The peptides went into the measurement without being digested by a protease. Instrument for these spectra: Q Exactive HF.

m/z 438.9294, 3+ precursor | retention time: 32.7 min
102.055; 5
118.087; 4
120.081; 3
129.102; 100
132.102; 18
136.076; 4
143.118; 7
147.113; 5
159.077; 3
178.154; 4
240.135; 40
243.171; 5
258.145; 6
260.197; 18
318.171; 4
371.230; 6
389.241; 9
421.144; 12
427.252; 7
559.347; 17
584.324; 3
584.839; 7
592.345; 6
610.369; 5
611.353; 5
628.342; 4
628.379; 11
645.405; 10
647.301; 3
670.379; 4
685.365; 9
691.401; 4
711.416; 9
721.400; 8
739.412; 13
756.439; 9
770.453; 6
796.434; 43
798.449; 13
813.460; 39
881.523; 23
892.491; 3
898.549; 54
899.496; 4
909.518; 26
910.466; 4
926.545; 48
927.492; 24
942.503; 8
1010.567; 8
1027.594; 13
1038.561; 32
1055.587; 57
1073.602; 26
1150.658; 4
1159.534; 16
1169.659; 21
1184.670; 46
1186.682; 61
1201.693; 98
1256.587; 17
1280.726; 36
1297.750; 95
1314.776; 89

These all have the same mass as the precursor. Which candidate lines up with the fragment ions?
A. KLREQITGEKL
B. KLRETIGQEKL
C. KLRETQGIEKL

Candidate C: KLRETQGIEKL. Matched ions (b and y): 8 for A, 10 for B and 12 for C.

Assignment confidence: secure, 99%
Fragment assignments: 132.102 = y1+ +L; 260.197 = y2+ +K; 389.241 = y3+ +E; 559.347 = y5+ +GI; 1073.602 = y9+; 1186.682 = y10+ +L; 628.379 = b5+; 756.439 = b6+ +Q; 813.460 = b7+ +G; 926.545 = b8+ +I; 1055.587 = b9+ +E; 592.345 = b10++ +K; 243.171 = y2-NH3+; 371.230 = y3-H2O+; 670.379 = y6-NH3+; 1169.659 = y10-NH3+; 584.839 = y10-H2O++; 610.369 = b5-H2O+; 611.353 = b5-NH3+; 739.412 = b6-NH3+; 796.434 = b7-NH3+; 909.518 = b8-NH3+; 1038.561 = b9-NH3+; 898.549 = a8+; 1027.594 = a9+; 1314.776 = precursor+; 102.055 = E immonium